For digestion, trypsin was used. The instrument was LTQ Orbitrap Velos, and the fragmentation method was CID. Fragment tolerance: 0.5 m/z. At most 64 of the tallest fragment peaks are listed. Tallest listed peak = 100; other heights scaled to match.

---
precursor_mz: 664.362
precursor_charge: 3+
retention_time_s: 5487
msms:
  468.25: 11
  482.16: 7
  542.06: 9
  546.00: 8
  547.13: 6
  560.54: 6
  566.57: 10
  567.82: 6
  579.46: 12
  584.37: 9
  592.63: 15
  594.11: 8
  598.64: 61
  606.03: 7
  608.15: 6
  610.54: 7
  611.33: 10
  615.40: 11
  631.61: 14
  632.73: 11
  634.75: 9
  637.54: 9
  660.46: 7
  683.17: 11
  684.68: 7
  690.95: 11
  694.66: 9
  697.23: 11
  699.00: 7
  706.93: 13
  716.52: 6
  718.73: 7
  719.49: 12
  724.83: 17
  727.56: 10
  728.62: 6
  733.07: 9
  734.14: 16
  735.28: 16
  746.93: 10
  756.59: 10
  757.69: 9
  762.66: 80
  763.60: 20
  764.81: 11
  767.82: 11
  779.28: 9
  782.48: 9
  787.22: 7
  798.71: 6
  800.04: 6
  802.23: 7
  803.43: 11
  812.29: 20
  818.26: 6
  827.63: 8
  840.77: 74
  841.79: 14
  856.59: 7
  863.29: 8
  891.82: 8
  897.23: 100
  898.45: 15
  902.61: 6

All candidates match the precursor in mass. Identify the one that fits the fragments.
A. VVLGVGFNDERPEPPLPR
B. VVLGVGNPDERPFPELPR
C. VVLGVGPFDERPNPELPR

A - VVLGVGFNDERPEPPLPR. Matching b and y ions: 13 for A, 9 for B and 9 for C.

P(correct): 0.99
Ion assignments: b_5 at 468.25; y_9^2 at 546.00; y_5 at 579.46; b_11^2 at 594.11; y_16^3 at 598.64; y_11^2 at 660.46; b_13^2 at 706.93; y_12^2 at 734.14; y_13^2 at 762.66; y_15^2 at 840.77; y_16^2 at 897.23